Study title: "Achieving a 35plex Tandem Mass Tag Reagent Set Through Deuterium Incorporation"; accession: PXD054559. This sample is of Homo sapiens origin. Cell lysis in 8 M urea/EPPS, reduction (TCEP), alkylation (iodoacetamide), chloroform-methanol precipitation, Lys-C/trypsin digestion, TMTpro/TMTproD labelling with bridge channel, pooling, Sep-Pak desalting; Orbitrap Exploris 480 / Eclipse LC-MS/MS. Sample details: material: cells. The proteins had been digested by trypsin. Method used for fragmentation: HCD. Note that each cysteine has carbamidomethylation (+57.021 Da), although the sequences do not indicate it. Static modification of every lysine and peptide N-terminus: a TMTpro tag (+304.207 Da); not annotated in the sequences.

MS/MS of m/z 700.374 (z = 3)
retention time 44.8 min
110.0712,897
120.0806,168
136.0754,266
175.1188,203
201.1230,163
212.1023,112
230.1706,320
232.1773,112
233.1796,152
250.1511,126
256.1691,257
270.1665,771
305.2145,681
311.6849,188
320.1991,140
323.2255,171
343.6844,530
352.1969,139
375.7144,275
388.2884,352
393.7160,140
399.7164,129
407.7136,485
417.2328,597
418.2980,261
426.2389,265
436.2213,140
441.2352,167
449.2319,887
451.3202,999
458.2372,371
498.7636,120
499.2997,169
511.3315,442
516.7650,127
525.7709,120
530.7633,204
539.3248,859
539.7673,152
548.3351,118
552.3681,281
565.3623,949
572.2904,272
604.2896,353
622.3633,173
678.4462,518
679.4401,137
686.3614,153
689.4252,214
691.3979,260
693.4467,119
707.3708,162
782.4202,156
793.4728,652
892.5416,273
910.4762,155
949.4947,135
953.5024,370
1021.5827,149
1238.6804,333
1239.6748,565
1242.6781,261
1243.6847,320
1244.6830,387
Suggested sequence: PHM(ox)QTYEVDLNK
ID confidence: confident, 99%
Modifications: oxidation on M3 | Formula: C80[13C]14H149N19[15N]4O28S | Monoisotopic mass: 2098.1014 Da | Source protein: Succinate dehydrogenase [ubiquinone] iron-sulfur subunit, mitochondrial (SDHB, P21912) | Location: 56-67 | Species: Homo sapiens | Observed mass: 2098.100 Da | Order taken from the database: P1-H2
Assigned peaks: H immonium (110.0712), Y immonium (136.0754), b2++ (270.1665), tag ion (305.2145), b3++ (343.6844), b4++ (407.7136), b5-H2O++ (449.2319), y1 (451.3202), b5++ (458.2372), a2 (511.3315), b6-H2O++ (530.7633), b2 (539.3248), b6++ (539.7673), y2-NH3 (548.3351), y2 (565.3623), b7++ (604.2896), b3-CH4SO (622.3633), y3 (678.4462), b3 (686.3614), y4 (793.4728), y5 (892.5416), y6 (1021.5827)